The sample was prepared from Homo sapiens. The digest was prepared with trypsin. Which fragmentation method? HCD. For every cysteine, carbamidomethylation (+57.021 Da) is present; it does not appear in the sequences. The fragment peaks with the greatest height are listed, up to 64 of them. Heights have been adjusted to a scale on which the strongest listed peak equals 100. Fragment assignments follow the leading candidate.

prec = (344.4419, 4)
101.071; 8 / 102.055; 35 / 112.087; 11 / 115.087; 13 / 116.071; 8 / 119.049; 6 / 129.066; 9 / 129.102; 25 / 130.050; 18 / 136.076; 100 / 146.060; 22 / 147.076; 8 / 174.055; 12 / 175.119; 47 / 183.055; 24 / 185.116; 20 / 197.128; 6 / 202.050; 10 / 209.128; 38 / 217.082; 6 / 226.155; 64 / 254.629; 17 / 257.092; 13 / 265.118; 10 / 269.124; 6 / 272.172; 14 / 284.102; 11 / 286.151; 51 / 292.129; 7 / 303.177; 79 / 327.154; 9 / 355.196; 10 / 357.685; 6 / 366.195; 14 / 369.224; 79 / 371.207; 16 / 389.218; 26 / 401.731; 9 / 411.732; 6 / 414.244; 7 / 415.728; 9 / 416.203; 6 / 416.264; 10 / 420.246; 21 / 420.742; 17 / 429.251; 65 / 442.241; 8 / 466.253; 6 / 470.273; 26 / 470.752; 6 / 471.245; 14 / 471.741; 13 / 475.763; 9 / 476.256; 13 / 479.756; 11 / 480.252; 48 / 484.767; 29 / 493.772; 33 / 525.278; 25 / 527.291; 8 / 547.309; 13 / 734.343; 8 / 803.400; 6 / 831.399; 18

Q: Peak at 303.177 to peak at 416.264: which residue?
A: Gap of 113.087 observed, consistent with residue mass 113.084 for leucine or isoleucine (L/I).

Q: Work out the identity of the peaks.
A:
* 175.119 = y1 +R
* 303.177 = y2 +Q
* 416.264 = y3 +I
* 429.251 = y7^2
* 493.772 = y8^2 +E
* 226.155 = b2 +KP
* 389.218 = b3 +Y
* 366.195 = b6^2 +EGR
* 415.728 = b7^2 +V
* 480.252 = b8^2 +E
* 286.151 = y2-NH3
* 527.291 = y4-H2O
* 420.246 = y7-H2O^2
* 420.742 = y7-NH3^2
* 484.767 = y8-H2O^2
* 209.128 = b2-NH3
* 371.207 = b3-H2O
* 357.685 = b6-NH3^2
* 471.245 = b8-H2O^2
* 471.741 = b8-NH3^2
* 442.241 = int EGRV
* 101.071 = immonium Q
* 102.055 = immonium E
* 112.087 = immonium R-NH3
* 136.076 = immonium Y

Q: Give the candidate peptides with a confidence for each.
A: KPYEGRVEIQR
Match confidence: very strong, 99%

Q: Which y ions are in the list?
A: y1, y2, y3, y7 and y8.

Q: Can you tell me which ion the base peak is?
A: Peak at m/z 136.076, assigned immonium Y: the immonium ion of tyrosine.